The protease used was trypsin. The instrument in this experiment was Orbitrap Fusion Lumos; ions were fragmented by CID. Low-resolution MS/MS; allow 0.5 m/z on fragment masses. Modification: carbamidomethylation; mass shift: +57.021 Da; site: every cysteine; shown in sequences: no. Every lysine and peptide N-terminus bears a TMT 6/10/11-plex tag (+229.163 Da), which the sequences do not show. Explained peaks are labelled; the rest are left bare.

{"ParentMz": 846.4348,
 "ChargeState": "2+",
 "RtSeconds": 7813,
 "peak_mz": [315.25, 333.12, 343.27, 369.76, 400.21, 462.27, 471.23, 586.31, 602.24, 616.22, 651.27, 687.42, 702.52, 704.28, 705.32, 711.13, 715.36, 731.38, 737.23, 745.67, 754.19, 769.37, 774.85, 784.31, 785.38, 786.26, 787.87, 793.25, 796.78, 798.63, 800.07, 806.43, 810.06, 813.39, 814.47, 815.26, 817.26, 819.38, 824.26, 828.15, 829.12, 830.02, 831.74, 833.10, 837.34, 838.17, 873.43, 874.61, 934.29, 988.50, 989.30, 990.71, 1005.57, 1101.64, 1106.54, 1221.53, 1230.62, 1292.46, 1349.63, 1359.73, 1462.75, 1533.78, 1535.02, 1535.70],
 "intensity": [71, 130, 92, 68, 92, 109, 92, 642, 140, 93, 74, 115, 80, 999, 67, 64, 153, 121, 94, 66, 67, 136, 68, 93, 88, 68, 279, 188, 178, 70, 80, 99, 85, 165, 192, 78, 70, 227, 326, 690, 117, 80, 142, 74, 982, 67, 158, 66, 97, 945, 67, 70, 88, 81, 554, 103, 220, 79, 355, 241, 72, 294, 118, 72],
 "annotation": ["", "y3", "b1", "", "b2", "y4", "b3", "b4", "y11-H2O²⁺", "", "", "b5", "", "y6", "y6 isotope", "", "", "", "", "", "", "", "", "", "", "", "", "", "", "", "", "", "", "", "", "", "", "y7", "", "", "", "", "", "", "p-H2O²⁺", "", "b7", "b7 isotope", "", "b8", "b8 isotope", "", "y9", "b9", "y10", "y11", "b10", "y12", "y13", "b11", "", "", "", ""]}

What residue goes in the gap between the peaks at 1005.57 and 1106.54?
A residue mass of 101.05, that of threonine (T), matches the observed gap of 100.97.

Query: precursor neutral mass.
It comes to 1690.855 Da, via (m/z − 1.00728) × 2.

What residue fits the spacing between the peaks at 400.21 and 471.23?
The spacing comes out at 71.02. That corresponds to alanine (A), residue mass 71.04.

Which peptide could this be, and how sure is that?
LGADTSVDLEETGR (99%)

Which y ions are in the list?
y3, y4, y6, y7, y9, y10, y11, y12 and y13.